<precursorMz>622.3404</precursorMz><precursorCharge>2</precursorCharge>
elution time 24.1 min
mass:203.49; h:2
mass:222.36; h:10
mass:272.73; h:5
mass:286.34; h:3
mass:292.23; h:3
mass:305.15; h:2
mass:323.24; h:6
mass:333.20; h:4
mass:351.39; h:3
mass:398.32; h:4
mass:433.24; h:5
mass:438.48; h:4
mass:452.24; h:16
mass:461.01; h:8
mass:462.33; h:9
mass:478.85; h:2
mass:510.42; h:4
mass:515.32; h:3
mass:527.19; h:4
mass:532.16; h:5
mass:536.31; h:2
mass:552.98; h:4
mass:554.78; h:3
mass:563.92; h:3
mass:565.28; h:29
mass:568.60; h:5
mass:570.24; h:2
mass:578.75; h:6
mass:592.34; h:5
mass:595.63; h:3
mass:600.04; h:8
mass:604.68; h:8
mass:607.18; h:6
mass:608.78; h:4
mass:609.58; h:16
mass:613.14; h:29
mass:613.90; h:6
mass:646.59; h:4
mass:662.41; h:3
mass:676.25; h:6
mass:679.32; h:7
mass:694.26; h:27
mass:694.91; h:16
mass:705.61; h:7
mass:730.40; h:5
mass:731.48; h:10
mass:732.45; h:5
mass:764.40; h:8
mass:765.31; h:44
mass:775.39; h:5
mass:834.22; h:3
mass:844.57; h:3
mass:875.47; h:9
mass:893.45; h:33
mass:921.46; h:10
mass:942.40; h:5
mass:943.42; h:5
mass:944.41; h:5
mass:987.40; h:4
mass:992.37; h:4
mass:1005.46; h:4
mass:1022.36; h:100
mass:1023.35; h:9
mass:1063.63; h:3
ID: SK[+6.0201]EQAELEAAR[+6.0201]
ID confidence: 0.99
Modified residues: a heavy SILAC label on K2 and a heavy SILAC label on R11; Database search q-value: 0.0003; Protein's organism: Mus musculus; Residues the ladder does not order: none
Annotation: 452.24 -> y(4), 565.28 -> y(5), 694.26 -> y(6), 765.31 -> y(7), 893.45 -> y(8), 1022.36 -> y(9), 578.75 -> y(10)++, 679.32 -> b(6), 921.46 -> b(8), 1063.63 -> b(10), 305.15 -> y(3)-H2O, 676.25 -> y(6)-H2O, 875.47 -> y(8)-H2O, 1005.46 -> y(9)-NH3, 333.20 -> b(3)-H2O, 462.33 -> b(4)-NH3, 775.39 -> b(7)-NH3, 764.40 -> a(7), 613.14 -> parent-H2O++, 1023.35 -> y(9) iso1

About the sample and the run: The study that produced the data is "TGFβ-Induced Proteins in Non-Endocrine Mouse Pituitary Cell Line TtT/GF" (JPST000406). In terms of species, the sample is from Mus musculus. Recorded for this sample: strain: TtT/GF; material: cultured cells; silac mix: vehicle (light) and SB431542 TGFβ receptor I inhibitor (heavy); fraction: fraction 5. Proteolytic enzyme: trypsin. Note that the instrument was LTQ Orbitrap. Fragment m/z values are accurate only to about 0.5.